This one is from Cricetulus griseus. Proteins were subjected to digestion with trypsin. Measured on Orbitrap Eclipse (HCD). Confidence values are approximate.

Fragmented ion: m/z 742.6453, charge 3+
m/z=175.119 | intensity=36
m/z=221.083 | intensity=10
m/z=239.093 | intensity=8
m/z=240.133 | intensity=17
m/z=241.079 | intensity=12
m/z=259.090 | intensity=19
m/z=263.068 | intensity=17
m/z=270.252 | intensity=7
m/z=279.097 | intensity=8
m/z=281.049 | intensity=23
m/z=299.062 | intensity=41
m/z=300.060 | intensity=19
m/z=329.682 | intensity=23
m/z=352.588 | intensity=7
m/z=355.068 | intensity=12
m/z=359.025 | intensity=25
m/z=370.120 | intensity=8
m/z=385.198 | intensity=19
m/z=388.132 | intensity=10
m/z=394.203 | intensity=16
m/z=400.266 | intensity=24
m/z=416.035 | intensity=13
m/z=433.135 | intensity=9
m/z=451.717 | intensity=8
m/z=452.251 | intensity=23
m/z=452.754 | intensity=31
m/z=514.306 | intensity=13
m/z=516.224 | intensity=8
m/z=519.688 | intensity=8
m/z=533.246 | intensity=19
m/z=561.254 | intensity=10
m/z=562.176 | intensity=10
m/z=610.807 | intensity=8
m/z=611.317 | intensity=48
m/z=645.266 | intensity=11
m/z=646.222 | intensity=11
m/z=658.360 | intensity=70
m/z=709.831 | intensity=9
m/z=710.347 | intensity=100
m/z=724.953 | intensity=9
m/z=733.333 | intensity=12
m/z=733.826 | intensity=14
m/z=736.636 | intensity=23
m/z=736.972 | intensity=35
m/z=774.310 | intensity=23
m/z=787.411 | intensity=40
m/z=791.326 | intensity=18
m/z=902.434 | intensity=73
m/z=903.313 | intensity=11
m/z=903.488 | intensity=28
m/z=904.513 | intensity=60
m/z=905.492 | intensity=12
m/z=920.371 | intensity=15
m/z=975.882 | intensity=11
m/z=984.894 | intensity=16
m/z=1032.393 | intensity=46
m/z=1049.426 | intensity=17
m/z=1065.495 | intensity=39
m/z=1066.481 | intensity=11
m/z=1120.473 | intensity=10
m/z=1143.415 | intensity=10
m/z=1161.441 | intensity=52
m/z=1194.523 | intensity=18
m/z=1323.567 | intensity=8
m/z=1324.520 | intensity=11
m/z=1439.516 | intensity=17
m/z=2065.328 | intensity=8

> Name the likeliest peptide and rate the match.
1) KEEEEEEEEYDEGSNPKR [99%]

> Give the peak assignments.
y1: 175.12
y3: 400.27
y4: 514.31
y6: 658.36
y6^2: 329.68
y7: 787.41
y7^2: 394.20
y8: 902.43
y8^2: 451.72
y9: 1065.50
y9^2: 533.25
y10: 1194.52
y11: 1323.57
y13^2: 791.33
y15^2: 920.37
y16^2: 984.89
y17^2: 1049.43
b4: 516.22
b5: 645.27
b6: 774.31
b8: 1032.39
b9: 1161.44
b10: 1324.52
b11: 1439.52
y7-H2O^2: 385.20
y16-H2O^2: 975.88
b2-H2O: 240.13
b9-H2O: 1143.42
prec-H2O^3: 736.64
prec-NH3^3: 736.97
int. EE-H2O: 241.08
int. EE: 259.09
int. YD: 279.10
int. EEE-H2O: 370.12
int. EEE: 388.13

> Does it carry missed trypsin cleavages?
The count is 2, after K1 and K17.

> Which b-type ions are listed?
b4, b5, b6, b8, b9, b10 and b11.

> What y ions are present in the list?
y1, y3, y4, y6, y7, y8, y9, y10, y11, y13, y15, y16 and y17.